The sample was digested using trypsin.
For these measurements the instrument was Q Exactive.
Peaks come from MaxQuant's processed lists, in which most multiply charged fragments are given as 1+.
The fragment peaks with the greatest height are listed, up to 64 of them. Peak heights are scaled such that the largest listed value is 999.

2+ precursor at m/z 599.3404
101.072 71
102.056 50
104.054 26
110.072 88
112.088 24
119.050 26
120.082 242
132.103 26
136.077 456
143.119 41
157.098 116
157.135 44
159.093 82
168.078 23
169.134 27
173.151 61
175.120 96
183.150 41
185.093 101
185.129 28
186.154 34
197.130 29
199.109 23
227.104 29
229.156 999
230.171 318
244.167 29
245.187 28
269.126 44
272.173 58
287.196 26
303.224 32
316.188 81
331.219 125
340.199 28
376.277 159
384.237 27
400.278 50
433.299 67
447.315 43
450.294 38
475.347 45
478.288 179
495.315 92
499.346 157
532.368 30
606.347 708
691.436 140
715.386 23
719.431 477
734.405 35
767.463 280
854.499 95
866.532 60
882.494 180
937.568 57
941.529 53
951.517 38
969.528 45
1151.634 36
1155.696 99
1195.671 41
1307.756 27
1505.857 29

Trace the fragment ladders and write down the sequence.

Precursor (2+) at m/z 599.3404: neutral mass 1196.666 Da.

y ions: C-terminus first, starting mass water plus a proton (19.018):
y1 132.103: +113.085 = L/I
y2 229.156: +97.053 = P
y3 316.188: +87.032 = S
Last y -> MH+ (whole peptide): 881.49 = residues left unassigned

b-ion ladder, read starting at the N-terminus, from a single proton (1.007):
b1 331.219: +330.212 = T with the terminal +229.16
b2 478.288: +147.069 = F
b3 606.347: +128.059 = Q
b4 719.431: +113.084 = L/I
b5 882.494: +163.063 = Y
b6 969.528: +87.034 = S
Subtracting water and the last b ion from MH+: 210.13 = tentatively L/I + P, order unknown

Peptide matched to the spectrum: (tmt)-TFQLYSPL, computed mass 1196.664 Da. The mass differences alone cannot distinguish L from I.

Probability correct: 99%
Interpreted peaks: y1 132.103, y2 229.156, y3 316.188, b1 331.219, b2 478.288, b3 606.347, b4 719.431, b5 882.494, b6 969.528, b6-H2O 951.517, a1 303.224, a2 450.294, a4 691.436, a5 854.499, a6 941.529, internal-SP-CO 157.098, internal-SP 185.093, imm(Q) 101.072, imm(F) 120.082, imm(Y) 136.077, intact tag 230.171